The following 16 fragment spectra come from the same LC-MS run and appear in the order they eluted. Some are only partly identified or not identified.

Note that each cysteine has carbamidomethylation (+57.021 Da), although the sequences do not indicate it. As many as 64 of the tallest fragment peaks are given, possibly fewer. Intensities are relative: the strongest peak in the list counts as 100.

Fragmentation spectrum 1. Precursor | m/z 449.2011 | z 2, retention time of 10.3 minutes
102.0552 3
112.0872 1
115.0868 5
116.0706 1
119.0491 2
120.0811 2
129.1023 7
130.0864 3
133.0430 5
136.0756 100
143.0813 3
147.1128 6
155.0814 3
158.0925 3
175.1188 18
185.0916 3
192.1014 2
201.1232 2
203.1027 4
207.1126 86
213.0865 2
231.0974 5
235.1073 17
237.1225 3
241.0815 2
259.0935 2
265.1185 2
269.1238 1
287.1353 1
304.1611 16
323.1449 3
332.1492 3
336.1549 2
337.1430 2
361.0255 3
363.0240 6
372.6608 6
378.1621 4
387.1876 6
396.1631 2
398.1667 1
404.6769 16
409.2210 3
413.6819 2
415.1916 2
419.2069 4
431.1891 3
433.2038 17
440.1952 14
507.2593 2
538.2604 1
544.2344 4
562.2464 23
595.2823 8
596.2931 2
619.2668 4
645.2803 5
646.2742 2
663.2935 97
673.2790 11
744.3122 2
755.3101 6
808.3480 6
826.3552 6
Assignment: AYTEEER - fairly confident
Modified residues: none
Fragment assignments: 136.0756 (Imm-Y), 663.2935 (y5), 207.1126 (a2), 562.2464 (y4), 175.1188 (y1), 433.2038 (y3), 235.1073 (b2), 304.1611 (y2), 404.6769 (y6-18^2+), 440.1952 (precursor-18^2+), 826.3552 (y6), 808.3480 (y6-18), 231.0974 (internal TE), 645.2803 (y5-18), 203.1027 (internal TE-28), 544.2344 (y4-18), 332.1492 (y5^2+), 237.1225 (internal YT-28), 102.0552 (Imm-E), 158.0925 (y1-17), 323.1449 (y5-18^2+), 213.0865 (internal TE-18), 265.1185 (internal YT), 336.1549 (b3), 415.1916 (y3-18), 241.0815 (internal EE-18), 413.6819 (y6^2+), 259.0935 (internal EE), 112.0872 (Imm-R-17), 287.1353 (y2-17)

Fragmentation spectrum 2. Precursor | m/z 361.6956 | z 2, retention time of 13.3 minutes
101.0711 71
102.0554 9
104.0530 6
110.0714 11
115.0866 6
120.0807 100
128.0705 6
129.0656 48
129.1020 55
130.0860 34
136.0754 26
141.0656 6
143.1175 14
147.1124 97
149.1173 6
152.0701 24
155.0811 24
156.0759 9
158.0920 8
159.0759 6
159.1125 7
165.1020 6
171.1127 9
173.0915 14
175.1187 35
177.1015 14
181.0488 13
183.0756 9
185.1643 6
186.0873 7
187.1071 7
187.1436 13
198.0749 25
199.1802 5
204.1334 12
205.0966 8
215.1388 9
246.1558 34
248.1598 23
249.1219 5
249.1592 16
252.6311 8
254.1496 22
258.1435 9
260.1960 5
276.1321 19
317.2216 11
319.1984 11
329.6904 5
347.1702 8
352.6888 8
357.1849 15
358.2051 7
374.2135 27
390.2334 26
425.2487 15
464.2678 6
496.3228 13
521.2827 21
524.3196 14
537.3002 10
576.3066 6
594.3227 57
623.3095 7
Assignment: GAGFAATK - fairly confident
Modified residues: none
Fragment assignments: 120.0807 (Imm-F), 147.1124 (y1), 101.0711 (a2), 594.3227 (y6), 129.1020 (y1-18), 129.0656 (b2), 130.0860 (y1-17), 390.2334 (y4), 155.0811 (internal AT-18), 248.1598 (y2), 276.1321 (internal AGF), 173.0915 (internal AT), 177.1015 (internal GF-28), 319.1984 (y3), 537.3002 (y5), 158.0920 (a3), 352.6888 (precursor-18^2+), 205.0966 (internal GF), 347.1702 (internal AGFA), 186.0873 (b3), 187.1071 (y4-17^2+), 576.3066 (y6-18)

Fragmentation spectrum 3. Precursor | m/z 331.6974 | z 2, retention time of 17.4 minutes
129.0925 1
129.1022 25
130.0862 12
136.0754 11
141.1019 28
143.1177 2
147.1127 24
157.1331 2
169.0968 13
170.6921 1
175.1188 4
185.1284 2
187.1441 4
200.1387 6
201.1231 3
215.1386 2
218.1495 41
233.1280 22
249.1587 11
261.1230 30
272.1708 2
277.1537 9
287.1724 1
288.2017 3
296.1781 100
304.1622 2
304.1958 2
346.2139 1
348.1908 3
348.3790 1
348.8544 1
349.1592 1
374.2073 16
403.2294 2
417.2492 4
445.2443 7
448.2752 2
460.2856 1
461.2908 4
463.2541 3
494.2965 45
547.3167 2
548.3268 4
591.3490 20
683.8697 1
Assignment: AKSSAAK - leaning
Fragment assignments: 296.1781 (y6^2+), 218.1495 (y2), 129.1022 (y1-18), 147.1127 (y1), 591.3490 (y6), 374.2073 (b4), 130.0862 (y1-17), 445.2443 (b5), 200.1387 (b2), 417.2492 (a5), 201.1231 (y2-17), 463.2541 (y5), 287.1724 (b3)

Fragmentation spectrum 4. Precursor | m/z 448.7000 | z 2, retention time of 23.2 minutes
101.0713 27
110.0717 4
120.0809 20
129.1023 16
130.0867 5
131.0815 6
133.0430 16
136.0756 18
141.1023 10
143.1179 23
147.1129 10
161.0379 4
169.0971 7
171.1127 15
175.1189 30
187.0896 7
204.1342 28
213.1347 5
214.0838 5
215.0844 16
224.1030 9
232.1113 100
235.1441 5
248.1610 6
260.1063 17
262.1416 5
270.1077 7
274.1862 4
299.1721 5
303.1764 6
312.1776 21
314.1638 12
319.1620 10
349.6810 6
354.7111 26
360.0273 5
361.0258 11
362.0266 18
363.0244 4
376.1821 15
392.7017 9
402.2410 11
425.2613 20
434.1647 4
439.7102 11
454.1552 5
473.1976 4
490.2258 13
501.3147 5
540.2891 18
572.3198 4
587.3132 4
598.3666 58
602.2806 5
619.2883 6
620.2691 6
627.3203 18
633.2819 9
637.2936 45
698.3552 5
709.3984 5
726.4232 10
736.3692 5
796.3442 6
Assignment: CVQNM(ox)TK - tentative
Fragment assignments: 232.1113 (a2), 637.2936 (y5), 101.0713 (Imm-Q), 260.1063 (b2), 133.0430 (a1), 129.1023 (y1-18), 147.1129 (y1), 620.2691 (y5-17), 248.1610 (y2), 619.2883 (y5-18), 130.0867 (y1-17), 736.3692 (y6)

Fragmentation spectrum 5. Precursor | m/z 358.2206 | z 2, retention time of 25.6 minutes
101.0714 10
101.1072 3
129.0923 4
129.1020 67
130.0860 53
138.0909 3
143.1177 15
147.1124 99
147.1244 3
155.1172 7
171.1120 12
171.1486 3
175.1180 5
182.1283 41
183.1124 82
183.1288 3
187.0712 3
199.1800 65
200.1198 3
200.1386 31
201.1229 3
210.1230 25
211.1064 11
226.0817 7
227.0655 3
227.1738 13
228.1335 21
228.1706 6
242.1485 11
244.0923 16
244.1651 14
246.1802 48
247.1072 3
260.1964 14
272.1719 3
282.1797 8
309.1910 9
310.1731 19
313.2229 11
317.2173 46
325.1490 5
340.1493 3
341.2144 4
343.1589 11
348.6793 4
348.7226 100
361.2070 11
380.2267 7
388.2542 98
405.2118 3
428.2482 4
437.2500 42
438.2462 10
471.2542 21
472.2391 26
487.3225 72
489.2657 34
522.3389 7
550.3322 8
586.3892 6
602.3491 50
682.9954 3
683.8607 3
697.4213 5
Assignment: LIGDGLK - leaning / ILAGVDK - doubtful / LLDAGVK - doubtful
Another sequence also explains some of the peaks.
Fragment assignments for the first candidate: 147.1124 (y1), 129.1020 (y1-18), 199.1800 (a2), 130.0860 (y1-17), 602.3491 (y6), 317.2173 (y3), 489.2657 (y5), 472.2391 (y5-17), 471.2542 (y5-18), 260.1964 (y2), 227.1738 (b2), 343.1589 (internal IGDG), 101.1072 (Imm-K)

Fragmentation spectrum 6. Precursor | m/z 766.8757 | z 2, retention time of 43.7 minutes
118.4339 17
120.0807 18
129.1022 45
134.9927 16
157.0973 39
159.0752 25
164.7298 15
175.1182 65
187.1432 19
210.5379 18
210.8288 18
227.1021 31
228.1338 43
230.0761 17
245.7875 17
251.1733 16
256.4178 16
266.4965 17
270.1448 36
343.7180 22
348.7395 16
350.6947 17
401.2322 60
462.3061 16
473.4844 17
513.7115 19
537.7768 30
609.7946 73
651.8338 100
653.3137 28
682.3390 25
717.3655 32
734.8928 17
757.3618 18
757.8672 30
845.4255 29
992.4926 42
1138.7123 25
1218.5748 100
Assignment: GVASPEFQAQGAAGSR - fairly confident
Modified residues: none
Fragment assignments: 1218.5748 (y12), 609.7946 (y12^2+), 175.1182 (y1), 129.1022 (a2), 228.1338 (b3), 992.4926 (y10), 157.0973 (b2), 717.3655 (y8), 227.1021 (internal PE), 757.8672 (precursor-18^2+), 845.4255 (y9), 653.3137 (y13^2+), 159.0752 (internal AS), 120.0807 (Imm-F)

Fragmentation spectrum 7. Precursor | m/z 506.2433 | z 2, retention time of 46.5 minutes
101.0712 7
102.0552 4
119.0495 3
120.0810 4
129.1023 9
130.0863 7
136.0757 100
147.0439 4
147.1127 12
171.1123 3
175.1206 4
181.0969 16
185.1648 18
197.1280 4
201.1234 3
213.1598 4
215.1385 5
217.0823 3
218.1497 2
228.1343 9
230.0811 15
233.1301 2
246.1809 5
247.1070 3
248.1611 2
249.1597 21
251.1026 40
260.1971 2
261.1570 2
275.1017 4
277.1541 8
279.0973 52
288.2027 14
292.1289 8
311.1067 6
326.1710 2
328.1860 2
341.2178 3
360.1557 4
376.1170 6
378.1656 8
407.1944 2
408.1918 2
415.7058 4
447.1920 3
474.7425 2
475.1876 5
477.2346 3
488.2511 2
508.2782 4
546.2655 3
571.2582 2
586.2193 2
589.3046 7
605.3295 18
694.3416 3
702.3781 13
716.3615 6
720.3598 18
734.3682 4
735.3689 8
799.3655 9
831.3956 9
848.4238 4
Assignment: YQMEDVVK - tentative
Fragment assignments: 136.0757 (Imm-Y), 720.3598 (y6), 147.1127 (y1), 129.1023 (y1-18), 831.3956 (y7-17), 292.1289 (b2), 130.0863 (y1-17), 101.0712 (Imm-Q), 376.1170 (internal MED), 475.1876 (internal MEDV), 246.1809 (y2), 848.4238 (y7), 275.1017 (b2-17), 415.7058 (y7-18^2+), 102.0552 (Imm-E)

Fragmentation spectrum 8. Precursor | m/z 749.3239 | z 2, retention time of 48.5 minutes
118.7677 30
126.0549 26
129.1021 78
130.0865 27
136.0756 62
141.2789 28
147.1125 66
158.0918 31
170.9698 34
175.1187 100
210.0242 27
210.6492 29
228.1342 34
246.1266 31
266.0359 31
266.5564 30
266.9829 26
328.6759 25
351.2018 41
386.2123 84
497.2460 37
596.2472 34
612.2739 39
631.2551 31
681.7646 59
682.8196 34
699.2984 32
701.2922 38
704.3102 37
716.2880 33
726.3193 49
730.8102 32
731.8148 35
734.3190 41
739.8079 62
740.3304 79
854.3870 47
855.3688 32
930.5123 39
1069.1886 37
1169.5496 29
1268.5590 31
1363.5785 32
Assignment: none found

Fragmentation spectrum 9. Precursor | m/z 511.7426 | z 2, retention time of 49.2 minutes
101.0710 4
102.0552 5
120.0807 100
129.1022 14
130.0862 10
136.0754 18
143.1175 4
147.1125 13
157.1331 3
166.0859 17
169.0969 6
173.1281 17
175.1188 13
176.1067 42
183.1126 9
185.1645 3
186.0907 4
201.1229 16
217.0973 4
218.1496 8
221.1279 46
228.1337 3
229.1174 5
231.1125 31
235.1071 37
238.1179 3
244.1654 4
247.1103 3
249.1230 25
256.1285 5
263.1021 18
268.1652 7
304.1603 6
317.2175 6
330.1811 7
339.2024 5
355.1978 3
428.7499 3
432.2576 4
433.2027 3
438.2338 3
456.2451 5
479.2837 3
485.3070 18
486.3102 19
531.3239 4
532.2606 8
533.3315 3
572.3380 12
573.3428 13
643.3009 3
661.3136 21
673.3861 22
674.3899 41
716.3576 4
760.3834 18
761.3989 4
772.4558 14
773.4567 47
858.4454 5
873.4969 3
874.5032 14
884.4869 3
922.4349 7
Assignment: DFVEVEER - leaning
Fragment assignments: 120.0807 (Imm-F), 235.1071 (a2), 661.3136 (y5), 263.1021 (b2), 760.3834 (y6), 175.1188 (y1), 304.1603 (y2), 102.0552 (Imm-E), 643.3009 (y5-18), 433.2027 (y3)

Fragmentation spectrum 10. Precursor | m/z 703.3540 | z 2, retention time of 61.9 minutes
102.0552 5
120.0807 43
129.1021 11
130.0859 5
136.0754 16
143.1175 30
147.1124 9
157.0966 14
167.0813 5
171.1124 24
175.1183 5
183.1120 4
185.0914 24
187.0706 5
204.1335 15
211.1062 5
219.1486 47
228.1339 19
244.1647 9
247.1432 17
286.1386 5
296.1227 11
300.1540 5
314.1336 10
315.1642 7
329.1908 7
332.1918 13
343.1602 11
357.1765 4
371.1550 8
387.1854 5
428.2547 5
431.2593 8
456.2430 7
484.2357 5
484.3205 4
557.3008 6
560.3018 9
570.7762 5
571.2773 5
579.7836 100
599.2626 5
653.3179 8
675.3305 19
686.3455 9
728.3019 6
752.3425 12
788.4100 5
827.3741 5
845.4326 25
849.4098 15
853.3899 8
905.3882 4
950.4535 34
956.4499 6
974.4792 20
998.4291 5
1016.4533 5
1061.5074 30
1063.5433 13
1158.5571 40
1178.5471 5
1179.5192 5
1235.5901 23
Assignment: no confident match

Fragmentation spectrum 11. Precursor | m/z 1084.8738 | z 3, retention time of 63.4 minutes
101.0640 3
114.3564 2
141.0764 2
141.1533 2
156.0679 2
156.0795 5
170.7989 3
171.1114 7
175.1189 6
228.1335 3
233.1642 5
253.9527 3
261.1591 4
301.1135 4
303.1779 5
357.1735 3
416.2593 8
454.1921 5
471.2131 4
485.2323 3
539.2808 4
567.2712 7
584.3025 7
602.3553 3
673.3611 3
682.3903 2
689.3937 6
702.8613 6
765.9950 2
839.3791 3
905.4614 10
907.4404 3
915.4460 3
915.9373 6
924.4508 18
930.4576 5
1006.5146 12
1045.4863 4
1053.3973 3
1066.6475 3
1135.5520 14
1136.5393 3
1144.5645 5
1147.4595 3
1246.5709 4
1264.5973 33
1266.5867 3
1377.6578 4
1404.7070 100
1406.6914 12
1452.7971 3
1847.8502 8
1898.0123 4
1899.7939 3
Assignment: no reliable match

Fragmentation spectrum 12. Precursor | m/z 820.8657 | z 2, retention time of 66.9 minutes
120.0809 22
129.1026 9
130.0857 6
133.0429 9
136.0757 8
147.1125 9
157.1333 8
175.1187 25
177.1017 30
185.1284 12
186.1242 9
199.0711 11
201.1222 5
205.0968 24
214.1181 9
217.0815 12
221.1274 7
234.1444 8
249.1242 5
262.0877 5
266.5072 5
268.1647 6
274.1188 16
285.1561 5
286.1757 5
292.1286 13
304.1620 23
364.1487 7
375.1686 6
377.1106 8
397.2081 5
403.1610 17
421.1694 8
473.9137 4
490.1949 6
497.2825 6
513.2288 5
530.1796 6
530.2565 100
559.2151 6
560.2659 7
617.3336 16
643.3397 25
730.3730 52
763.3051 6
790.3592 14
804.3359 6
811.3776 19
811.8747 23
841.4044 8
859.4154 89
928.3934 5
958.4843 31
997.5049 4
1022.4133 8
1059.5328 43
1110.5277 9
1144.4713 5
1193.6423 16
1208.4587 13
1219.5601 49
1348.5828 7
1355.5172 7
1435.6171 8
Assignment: LATFDAAM(ox)DEYYSK - fairly confident
Modified residues: oxidation on M8
Fragment assignments: 530.2565 (b5-18), 120.0809 (Imm-F), 185.1284 (b2), 147.1125 (y1), 129.1026 (y1-18), 1022.4133 (y8), 136.0757 (Imm-Y), 234.1444 (y2), 157.1333 (a2), 364.1487 (internal TFD), 560.2659 (y4), 130.0857 (y1-17), 268.1647 (b3-18), 804.3359 (y6), 286.1757 (b3), 397.2081 (y3), 1144.4713 (y10-64)
Likely co-fragmented peptide: GFSECTVESLPEER [z=2] - 175.1187 (y1), 205.0968 (b2), 292.1286 (b3), 304.1620 (y2), 421.1694 (b4), 643.3397 (y5), 730.3730 (y6), 859.4154 (y7), 958.4843 (y8), 1059.5328 (y9), 1219.5601 (y10)

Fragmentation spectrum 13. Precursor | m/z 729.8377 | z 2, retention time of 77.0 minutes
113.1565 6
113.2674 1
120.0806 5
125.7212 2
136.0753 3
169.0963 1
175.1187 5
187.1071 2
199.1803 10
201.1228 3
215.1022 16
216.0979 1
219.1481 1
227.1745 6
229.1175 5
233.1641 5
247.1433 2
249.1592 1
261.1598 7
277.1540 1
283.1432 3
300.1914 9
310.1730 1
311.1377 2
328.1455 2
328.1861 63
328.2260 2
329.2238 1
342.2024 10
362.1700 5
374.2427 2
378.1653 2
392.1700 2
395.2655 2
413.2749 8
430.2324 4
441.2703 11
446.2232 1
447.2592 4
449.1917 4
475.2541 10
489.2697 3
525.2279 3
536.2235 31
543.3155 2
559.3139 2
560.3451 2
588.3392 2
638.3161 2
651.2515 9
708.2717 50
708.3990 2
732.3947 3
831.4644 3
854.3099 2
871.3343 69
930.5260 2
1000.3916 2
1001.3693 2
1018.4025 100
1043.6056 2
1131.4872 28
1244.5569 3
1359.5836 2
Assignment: not identified

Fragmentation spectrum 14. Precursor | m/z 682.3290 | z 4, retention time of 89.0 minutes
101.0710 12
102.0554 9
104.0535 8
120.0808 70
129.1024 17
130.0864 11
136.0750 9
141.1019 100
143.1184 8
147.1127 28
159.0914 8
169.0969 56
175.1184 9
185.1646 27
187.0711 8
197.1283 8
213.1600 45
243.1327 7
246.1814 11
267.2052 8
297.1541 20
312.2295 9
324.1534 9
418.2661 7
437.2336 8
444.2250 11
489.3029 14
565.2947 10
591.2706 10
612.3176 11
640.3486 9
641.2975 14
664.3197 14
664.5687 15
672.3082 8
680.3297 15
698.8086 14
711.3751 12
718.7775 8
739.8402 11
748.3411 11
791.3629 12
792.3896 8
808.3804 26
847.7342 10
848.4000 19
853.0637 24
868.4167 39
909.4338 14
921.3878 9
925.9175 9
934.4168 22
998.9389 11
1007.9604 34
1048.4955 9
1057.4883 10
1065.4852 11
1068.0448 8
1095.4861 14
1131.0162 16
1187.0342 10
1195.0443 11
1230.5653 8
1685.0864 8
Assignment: unassigned

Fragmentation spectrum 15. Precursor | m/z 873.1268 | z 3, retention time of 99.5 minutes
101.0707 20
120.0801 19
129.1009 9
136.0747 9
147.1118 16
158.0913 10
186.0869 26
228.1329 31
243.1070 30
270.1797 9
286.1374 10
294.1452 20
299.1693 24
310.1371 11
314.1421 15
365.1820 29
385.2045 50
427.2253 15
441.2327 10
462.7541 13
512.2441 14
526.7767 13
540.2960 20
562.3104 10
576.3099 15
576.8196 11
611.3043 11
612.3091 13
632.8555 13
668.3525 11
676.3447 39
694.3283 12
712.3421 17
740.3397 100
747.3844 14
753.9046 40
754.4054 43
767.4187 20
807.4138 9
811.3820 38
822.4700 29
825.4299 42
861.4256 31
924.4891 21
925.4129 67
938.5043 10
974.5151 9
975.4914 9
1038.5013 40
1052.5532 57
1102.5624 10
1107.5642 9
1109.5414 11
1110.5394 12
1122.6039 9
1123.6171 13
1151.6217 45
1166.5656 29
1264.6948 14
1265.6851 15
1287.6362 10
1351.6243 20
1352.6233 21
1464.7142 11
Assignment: no reliable match

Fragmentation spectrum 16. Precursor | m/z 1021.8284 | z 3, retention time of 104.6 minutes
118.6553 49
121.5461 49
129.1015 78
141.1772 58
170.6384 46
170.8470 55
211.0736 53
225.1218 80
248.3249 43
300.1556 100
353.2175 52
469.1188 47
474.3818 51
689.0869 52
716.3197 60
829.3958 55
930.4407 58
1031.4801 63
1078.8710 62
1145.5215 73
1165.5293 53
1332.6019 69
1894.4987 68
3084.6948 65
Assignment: no reliable match

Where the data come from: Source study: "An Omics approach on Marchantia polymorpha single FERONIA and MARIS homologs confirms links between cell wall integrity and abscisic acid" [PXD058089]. Derived from Marchantia polymorpha. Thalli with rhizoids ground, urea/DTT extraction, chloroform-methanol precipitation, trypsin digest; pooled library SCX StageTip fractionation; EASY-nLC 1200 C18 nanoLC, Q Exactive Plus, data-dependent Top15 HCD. Sample details: run type: fraction series; material: thallus with rhizoids; pooled conditions: Tak-1, Tak-2, Mpfer-1, Mpmri-1; extract: strong cation exchange fractionation; fraction: SCX fraction 5. enzyme=trypsin. Instrument: Q Exactive Plus (fragmentation by HCD).